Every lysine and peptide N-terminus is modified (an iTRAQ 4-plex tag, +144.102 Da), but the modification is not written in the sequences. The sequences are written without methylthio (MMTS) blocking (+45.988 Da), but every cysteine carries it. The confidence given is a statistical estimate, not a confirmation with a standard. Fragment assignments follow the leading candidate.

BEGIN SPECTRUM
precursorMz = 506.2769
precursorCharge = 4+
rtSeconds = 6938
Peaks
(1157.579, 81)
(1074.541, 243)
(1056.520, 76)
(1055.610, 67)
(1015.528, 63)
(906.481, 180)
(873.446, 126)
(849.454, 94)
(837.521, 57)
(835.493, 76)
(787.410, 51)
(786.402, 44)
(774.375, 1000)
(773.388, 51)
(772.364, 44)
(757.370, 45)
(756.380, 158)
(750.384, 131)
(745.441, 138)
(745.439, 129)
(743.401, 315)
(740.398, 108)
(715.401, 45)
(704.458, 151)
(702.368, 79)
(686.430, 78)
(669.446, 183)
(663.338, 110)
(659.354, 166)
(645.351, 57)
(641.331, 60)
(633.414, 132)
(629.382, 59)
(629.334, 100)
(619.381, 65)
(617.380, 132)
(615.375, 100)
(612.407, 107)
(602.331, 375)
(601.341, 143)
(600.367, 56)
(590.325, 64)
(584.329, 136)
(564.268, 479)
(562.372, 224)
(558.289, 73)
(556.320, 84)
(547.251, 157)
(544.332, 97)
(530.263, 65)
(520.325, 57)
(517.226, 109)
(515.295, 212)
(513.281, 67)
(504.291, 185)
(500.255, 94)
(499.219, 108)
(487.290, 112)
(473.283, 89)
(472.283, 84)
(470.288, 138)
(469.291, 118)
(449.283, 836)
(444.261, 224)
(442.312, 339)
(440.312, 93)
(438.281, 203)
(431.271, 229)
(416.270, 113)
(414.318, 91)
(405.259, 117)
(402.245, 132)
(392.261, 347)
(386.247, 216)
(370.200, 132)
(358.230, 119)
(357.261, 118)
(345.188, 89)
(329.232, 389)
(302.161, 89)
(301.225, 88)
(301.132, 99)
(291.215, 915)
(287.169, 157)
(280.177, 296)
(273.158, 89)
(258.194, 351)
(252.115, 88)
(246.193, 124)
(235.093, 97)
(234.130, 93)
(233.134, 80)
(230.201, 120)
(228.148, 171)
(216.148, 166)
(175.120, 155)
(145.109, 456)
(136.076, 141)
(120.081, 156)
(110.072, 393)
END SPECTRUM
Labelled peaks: {"145.109": "cleaved tag", "230.201": "a1", "258.194": "b1", "291.215": "y1", "386.247": "b2", "392.261": "y2", "431.271": "y3-18", "449.283": "y3", "469.291": "b3-18", "562.372": "y4", "602.331": "b4", "633.414": "y5", "641.331": "b5-18", "659.354": "b5", "686.430": "y6-18", "702.368": "y14-17(2+)", "774.375": "b6", "835.493": "y7", "873.446": "b7", "1056.520": "b10-18"}
Peptide: LQTDGDVSGGIMAALGTK, 99%
Modifications: only the fixed ones
Monoisotopic mass: 2021.0707 Da
Error: +3.9 ppm
Explained intensity: 37%
Bonds covered: 12 of 17
Protein: Fructose-1,6-bisphosphatase (glpX, A0A2W1K1G0)
Location: 186-203
Protein's organism: Acidithiobacillus ferrooxidans
Neutral mass: 2021.078 Da
Order taken from the database: T3-D4, S8-I11, M12-A13

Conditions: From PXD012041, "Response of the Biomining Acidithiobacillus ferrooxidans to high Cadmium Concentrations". Origin (species): Acidithiobacillus ferrooxidans ATCC 53993. Conditions of this sample: strain: ATCC 53993; material: cells; itraq mix: control (114), adapted to 100 mM CdSO4 (115), 60 min shock in 75 mM CdSO4 (116). Proteins were subjected to digestion with trypsin. Measured on TripleTOF 5600.